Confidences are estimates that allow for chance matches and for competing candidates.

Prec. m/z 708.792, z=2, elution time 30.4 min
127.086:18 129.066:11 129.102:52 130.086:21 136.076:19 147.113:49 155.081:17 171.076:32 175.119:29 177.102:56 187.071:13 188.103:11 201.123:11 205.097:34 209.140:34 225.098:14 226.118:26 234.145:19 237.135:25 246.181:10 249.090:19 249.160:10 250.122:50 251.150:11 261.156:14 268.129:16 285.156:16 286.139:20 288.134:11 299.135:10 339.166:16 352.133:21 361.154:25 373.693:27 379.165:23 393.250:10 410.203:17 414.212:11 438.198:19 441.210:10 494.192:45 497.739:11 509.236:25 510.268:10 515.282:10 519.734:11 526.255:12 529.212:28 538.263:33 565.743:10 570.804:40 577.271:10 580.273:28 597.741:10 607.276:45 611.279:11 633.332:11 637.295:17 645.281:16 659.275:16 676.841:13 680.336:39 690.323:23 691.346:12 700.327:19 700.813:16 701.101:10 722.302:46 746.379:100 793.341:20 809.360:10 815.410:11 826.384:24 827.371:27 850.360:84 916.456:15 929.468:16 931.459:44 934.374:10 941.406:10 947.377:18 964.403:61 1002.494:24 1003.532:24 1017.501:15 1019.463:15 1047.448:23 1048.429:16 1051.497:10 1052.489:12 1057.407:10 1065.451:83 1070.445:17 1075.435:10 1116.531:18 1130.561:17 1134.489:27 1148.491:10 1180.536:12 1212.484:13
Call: GFM(ox)TNGADIDECK
Probability: 99%
Next best: none close
Modifications: oxidation on M3 | Elemental formula: C57H89N15O23S2 | Backbone bonds with an ion: 11 of 12 | Protein: Fibrillin-1 (FBN1, P35555) | Residues whose order the peaks leave open: G1-F2
Peak assignments: y8 at 850.360, y10 at 1065.451, y9 at 964.403, a2 at 177.102, y1-18 at 129.102, y2 at 250.122, y1 at 147.113, y6 at 722.302, y4 at 494.192, y5 at 607.276, b2 at 205.097, y3-18 at 361.154, y3 at 379.165, y10-18 at 1047.448, y1-17 at 130.086, b3 at 352.133, y7 at 793.341, y9-17 at 947.377, y10-17 at 1048.429, y11 at 1212.484, b3-64 at 288.134, y11-18^2 at 597.741, y11-64 at 1148.491

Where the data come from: Species: Homo sapiens. Enzyme: trypsin. The peptide ions were fragmented by HCD; the mass spectrometer was Orbitrap Fusion Lumos.